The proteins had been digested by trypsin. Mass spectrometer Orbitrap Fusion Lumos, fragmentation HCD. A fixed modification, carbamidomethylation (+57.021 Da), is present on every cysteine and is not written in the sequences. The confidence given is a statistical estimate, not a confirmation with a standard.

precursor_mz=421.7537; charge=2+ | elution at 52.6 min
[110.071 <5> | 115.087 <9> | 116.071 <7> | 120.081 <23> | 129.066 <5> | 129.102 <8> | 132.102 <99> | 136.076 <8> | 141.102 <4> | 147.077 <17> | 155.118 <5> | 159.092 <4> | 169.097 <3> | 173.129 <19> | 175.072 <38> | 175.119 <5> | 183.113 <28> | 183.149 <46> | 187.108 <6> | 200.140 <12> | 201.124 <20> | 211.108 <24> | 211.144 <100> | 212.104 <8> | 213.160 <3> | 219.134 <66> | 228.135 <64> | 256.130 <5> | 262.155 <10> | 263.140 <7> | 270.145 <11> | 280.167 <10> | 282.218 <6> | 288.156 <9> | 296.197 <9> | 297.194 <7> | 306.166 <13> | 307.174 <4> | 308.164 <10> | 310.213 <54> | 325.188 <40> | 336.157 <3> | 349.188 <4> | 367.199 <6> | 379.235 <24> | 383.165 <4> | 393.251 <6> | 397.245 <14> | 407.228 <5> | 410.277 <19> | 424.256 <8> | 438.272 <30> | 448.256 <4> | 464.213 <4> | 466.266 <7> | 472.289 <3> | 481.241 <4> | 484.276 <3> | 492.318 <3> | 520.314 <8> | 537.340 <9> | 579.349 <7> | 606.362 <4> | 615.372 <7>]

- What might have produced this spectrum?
  1) LNPLVSSL, probability 0.99

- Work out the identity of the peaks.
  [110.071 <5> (?) | 115.087 <9> (?) | 116.071 <7> (?) | 120.081 <23> (?) | 129.066 <5> (?) | 129.102 <8> (?) | 132.102 <99> (y1) | 136.076 <8> (?) | 141.102 <4> (?) | 147.077 <17> (SS-28 internal) | 155.118 <5> (?) | 159.092 <4> (?) | 169.097 <3> (VS-18 internal) | 173.129 <19> (?) | 175.072 <38> (SS internal) | 175.119 <5> (?) | 183.113 <28> (?) | 183.149 <46> (PL-28 internal) | 187.108 <6> (VS internal) | 200.140 <12> (a2) | 201.124 <20> (y2-18) | 211.108 <24> (b2-17) | 211.144 <100> (PL internal) | 212.104 <8> (NP internal) | 213.160 <3> (LV internal) | 219.134 <66> (y2) | 228.135 <64> (b2) | 256.130 <5> (?) | 262.155 <10> (?) | 263.140 <7> (?) | 270.145 <11> (?) | 280.167 <10> (?) | 282.218 <6> (?) | 288.156 <9> (y3-18) | 296.197 <9> (?) | 297.194 <7> (a3) | 306.166 <13> (y3) | 307.174 <4> (b3-18) | 308.164 <10> (b3-17) | 310.213 <54> (PLV internal) | 325.188 <40> (b3) | 336.157 <3> (?) | 349.188 <4> (?) | 367.199 <6> (?) | 379.235 <24> (?) | 383.165 <4> (?) | 393.251 <6> (?) | 397.245 <14> (PLVS internal) | 407.228 <5> (?) | 410.277 <19> (a4) | 424.256 <8> (NPLV internal) | 438.272 <30> (b4) | 448.256 <4> (?) | 464.213 <4> (?) | 466.266 <7> (?) | 472.289 <3> (?) | 481.241 <4> (?) | 484.276 <3> (PLVSS internal) | 492.318 <3> (?) | 520.314 <8> (b5-17) | 537.340 <9> (b5) | 579.349 <7> (?) | 606.362 <4> (b6-18) | 615.372 <7> (y6)]

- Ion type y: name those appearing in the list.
  y1, y2, y3 and y6.